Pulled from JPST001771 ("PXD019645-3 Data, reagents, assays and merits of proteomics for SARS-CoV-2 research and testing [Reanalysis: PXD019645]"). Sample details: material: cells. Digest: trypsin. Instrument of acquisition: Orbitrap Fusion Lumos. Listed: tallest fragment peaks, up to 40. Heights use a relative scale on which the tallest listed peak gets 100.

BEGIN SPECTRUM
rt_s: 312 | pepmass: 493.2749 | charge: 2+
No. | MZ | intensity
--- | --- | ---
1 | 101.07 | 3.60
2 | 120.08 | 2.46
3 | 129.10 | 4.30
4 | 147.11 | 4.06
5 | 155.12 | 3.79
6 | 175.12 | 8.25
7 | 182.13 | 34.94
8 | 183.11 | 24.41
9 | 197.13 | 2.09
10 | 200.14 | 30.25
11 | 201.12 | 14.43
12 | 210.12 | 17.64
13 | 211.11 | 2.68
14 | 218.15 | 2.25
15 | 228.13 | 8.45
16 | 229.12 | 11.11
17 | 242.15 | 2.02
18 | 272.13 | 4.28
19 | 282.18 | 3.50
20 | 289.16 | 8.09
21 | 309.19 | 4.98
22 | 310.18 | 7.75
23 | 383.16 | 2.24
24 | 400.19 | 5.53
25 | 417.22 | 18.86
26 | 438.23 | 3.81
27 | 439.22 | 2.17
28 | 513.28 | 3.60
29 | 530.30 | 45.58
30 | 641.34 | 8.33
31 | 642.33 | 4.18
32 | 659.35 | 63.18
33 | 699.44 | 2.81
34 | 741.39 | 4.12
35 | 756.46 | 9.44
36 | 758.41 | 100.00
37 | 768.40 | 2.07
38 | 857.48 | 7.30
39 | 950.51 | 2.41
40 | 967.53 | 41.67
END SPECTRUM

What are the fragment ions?
- y1, 175.12
- y2, 289.16
- y3, 417.22
- y4, 530.30
- y5, 659.35
- y6, 758.41
- y7, 857.48
- b2, 228.13
- y2-NH3, 272.13
- y3-NH3, 400.19
- y4-NH3, 513.28
- y5-H2O, 641.34
- y6-NH3, 741.39
- b2-H2O, 210.12
- b2-NH3, 211.11
- b3-H2O, 309.19
- b3-NH3, 310.18
- b4-H2O, 438.23
- b4-NH3, 439.22
- a1, 101.07
- a2, 200.14
- internal VE-CO, 201.12
- internal VE, 229.12
- internal LQ, 242.15

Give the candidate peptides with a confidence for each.
QVVELQNR, probability 0.99

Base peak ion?
The m/z 758.41 peak is y6, meaning the last 6 residues (VELQNR), charge 1+.